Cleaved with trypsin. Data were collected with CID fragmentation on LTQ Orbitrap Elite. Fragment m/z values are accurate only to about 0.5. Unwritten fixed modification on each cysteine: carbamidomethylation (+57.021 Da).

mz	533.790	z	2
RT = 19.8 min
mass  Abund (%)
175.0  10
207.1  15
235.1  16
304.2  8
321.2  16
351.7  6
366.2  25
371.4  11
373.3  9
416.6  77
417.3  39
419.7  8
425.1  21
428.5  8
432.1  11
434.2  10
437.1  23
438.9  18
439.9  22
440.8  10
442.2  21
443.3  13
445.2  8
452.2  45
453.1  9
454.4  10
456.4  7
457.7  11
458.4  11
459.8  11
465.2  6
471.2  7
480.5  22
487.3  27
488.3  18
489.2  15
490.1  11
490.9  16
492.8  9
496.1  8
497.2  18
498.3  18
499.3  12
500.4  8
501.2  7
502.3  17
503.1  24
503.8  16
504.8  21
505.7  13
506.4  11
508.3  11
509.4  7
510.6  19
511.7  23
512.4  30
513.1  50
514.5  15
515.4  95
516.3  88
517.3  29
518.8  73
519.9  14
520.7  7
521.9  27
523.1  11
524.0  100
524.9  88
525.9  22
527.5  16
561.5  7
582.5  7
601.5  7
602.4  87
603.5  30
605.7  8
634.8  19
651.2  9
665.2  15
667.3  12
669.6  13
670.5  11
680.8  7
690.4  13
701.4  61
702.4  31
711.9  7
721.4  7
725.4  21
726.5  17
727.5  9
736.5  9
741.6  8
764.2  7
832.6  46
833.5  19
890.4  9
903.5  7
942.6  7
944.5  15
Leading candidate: YAMVADIKR - 0.99
PTMs: none
Explained intensity: 20%
Backbone bonds with an ion: 6 of 8
Precursor neutral mass: 1065.565 Da
Stretches of unproven order: A5-D6, I7-K8
Fragment ions:
  175.0 y(1)
  207.1 a(2)
  235.1 b(2)
  366.2 b(3)
  452.2 y(8)^2
  465.2 b(4)
  602.4 y(5)
  603.5 y(5) iso1
  651.2 b(6)
  701.4 y(6)
  702.4 y(6) iso1
  832.6 y(7)
  833.5 y(7) iso1
  903.5 y(8)